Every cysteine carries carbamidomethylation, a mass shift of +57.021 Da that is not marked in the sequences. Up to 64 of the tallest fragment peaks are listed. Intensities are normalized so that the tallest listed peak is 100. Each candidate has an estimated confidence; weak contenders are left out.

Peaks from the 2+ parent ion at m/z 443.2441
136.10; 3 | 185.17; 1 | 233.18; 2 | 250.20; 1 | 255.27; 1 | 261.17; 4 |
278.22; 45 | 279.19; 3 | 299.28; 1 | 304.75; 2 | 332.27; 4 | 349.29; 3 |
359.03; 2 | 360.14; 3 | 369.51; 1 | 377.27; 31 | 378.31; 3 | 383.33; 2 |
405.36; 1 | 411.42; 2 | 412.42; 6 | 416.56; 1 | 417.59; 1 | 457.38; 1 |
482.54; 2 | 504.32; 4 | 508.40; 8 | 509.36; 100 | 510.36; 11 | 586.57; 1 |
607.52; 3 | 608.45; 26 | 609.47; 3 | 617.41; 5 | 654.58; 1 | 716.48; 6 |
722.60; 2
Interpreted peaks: 185.17 is y_1, 261.17 is b_2-NH3, 278.22 is b_2, 299.28 is y_2, 349.29 is a_3, 360.14 is b_3-NH3, 377.27 is b_3, 378.31 is b_3 iso1, 412.42 is y_3, 509.36 is y_4, 510.36 is y_4 iso1, 608.45 is y_5, 609.47 is y_5 iso1, 722.60 is y_6
Peptide matches:
- YNVPLNR(+10.01) (confident, 99%)
PTMs: a heavy SILAC label on R7
Formula: C33[13C]6H62N8[15N]4O11
Calculated mass: 884.4744 Da
Precursor error: -0.8 ppm
Bonds covered: 6 of 6
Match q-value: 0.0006
Taxon: Mus musculus

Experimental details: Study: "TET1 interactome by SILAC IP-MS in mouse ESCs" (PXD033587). This one is from Mus musculus. The enzyme used for digestion was trypsin. The instrument in this experiment was LTQ Orbitrap Velos; ions were fragmented by CID. Low-resolution MS/MS; allow 0.5 m/z on fragment masses.